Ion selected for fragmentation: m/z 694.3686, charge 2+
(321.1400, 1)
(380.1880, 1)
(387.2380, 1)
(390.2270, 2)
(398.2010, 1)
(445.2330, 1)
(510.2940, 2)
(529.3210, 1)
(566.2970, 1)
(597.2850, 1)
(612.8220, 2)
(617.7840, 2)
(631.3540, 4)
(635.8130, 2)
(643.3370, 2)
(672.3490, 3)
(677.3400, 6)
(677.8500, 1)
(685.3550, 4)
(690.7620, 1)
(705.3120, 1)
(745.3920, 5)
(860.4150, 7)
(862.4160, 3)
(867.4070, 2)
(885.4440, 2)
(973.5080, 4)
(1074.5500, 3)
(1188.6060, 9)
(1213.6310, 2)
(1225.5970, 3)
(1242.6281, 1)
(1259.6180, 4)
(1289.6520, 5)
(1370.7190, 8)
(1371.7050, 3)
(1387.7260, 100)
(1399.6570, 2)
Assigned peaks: b(4)-NH3 398.20, b(5)-H2O 510.29, y(5) 631.35, b(6) 643.34, precursor-H2O++ 685.36, y(6) 745.39, y(7) 860.42, b(8) 885.44, y(8) 973.51, y(9) 1074.55, y(10) 1188.61, b(11) 1213.63, y(11)-NH3 1242.63, y(11) 1259.62, precursor 1387.73
Assignment: KANTLDNQLTNR
Est. probability: 99%
Could also be: none found
Backbone bonds with an ion: 9 of 11
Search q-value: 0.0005
Source protein: Sciellin (SCEL, O95171)
Organism: Homo sapiens
Neutral mass: 1386.723 Da

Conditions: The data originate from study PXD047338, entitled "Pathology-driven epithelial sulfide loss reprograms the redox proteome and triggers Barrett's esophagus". The sample under study is from Homo sapiens. Sample conditions: material: esophageal biopsy. Proteins were subjected to digestion with trypsin. The instrument was timsTOF Pro 2.